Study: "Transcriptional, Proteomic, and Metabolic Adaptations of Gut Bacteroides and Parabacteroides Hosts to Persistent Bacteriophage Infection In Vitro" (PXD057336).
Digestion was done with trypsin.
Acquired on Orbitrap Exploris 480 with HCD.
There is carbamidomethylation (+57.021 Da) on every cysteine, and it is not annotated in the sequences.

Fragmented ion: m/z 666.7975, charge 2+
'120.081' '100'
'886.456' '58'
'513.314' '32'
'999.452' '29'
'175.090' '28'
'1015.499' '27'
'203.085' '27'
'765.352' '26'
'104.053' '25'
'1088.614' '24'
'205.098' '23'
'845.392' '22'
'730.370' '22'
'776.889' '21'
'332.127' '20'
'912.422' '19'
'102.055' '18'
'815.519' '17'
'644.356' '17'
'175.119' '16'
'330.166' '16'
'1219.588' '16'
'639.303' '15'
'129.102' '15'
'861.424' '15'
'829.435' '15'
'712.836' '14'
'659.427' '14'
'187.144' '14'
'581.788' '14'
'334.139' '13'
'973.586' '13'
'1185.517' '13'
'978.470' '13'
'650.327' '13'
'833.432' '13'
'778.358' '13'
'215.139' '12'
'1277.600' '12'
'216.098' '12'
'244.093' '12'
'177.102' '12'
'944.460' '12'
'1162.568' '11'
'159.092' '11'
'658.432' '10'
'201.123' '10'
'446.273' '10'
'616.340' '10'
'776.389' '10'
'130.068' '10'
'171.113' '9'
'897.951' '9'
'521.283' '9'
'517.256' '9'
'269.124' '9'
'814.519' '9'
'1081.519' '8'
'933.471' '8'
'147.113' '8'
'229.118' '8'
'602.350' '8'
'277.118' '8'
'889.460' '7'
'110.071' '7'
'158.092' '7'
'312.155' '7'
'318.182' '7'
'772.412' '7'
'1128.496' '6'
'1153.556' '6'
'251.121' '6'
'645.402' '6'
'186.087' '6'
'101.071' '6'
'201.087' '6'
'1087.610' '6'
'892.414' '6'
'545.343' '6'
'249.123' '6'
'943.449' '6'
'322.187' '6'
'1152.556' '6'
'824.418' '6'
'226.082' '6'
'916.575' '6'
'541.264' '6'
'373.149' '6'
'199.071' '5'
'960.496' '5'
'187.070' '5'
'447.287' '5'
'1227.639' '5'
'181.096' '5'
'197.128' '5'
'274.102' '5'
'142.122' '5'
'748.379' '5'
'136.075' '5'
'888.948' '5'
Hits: {"FGESFDEAQFR": "99%"}
Modified residues: none | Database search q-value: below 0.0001 | Residues whose order the peaks leave open: A8-Q9
Fragment annotation:
175.119  y1
322.187  y2
521.283  y4
650.327  y5
765.352  y6
912.422  y7
999.452  y8
1128.496  y9
1185.517  y10
205.098  b2
334.139  b3
158.092  y1-NH3
177.102  a2
274.102  int. GES
101.071  imm(Q)
102.055  imm(E)
120.081  imm(F)
Looks chimeric with: IGFEGGQMPIQR/2 at m/z 666.84, with b2 171.113, b3 318.182, y4 513.314, y5 644.356, y6 772.412, y7 829.435, y8 886.456, y9 1015.499, y10 1162.568, y11 1219.588